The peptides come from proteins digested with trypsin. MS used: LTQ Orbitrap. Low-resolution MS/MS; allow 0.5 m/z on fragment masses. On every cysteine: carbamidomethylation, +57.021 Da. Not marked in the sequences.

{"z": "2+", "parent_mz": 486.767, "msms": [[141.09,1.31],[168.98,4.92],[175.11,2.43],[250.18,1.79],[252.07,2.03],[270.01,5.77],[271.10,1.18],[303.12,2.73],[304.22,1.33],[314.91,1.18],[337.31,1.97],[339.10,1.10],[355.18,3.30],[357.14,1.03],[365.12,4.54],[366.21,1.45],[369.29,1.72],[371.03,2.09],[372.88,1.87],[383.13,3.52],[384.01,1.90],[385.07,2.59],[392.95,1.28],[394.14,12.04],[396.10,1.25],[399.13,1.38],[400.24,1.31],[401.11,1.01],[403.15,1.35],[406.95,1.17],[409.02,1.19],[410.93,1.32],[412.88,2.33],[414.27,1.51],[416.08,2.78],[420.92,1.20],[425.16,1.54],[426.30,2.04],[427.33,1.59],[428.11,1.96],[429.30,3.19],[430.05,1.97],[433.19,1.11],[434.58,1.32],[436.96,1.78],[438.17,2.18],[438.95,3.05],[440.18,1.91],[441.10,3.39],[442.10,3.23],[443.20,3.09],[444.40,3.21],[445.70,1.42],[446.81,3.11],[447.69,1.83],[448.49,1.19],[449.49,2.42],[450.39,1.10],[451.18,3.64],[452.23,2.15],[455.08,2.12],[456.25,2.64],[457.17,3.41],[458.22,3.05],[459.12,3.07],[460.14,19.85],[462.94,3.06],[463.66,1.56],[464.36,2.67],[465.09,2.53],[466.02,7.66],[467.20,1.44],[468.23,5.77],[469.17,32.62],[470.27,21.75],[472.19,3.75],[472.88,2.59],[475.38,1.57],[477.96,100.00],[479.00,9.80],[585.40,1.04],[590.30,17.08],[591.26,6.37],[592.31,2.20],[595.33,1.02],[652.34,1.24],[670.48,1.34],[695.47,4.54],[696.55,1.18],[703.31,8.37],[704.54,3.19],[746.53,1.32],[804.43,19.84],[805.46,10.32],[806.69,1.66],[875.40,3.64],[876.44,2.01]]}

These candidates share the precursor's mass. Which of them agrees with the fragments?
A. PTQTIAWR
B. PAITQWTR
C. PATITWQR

Candidate C. In terms of matched b and y ions, the counts are 4 for A, 8 for B and 12 for C.

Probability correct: 0.99
Fragment ions: 168.98 = b2; 175.11 = y1; 252.07 = b3-H2O; 270.01 = b3; 303.12 = y2; 355.18 = a4; 365.12 = b4-H2O; 366.21 = b4-H2O isotope; 383.13 = b4; 394.14 = y6-H2O++ or y6-NH3++; 438.17 = y7++; 456.25 = a5; 472.19 = y3-NH3; 477.96 = precursor-H2O++; 590.30 = y4; 591.26 = y4 isotope; 703.31 = y5; 804.43 = y6; 805.46 = y6 isotope; 875.40 = y7; 876.44 = y7 isotope